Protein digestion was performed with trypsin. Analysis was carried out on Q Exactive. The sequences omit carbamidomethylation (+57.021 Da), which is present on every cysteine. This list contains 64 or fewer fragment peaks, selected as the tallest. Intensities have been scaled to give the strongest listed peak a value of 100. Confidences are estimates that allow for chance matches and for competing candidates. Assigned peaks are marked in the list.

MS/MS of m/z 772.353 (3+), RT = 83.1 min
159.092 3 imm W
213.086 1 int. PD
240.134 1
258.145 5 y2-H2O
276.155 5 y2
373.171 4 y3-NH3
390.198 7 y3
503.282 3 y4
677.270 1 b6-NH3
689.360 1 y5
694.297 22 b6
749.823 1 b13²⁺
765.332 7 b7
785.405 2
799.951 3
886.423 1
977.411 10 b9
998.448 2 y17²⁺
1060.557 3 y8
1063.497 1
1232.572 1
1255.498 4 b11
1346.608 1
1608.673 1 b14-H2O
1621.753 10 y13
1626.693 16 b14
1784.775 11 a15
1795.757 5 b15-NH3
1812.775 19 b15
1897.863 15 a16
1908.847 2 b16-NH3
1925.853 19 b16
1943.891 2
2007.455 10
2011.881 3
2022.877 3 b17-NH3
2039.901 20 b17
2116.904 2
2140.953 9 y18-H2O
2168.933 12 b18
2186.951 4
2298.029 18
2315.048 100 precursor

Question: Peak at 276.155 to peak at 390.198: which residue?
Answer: Peak-to-peak difference 114.043; matches asparagine (N), residue mass 114.043.

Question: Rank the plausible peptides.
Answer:
- RYAMGDAPDYDRSQWLNEK - 99%

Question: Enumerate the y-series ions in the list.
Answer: y2, y3, y4, y5, y8, y13 and y17.

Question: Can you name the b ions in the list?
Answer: b6, b7, b9, b11, b13, b14, b15, b16, b17 and b18.

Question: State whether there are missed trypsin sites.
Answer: 2 found, after R1 and R12.

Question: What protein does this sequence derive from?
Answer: Glutathione S-transferase Mu 1 (Gstm1, P04905), residues 32 to 50 (not unique: other genes encoding it, 1).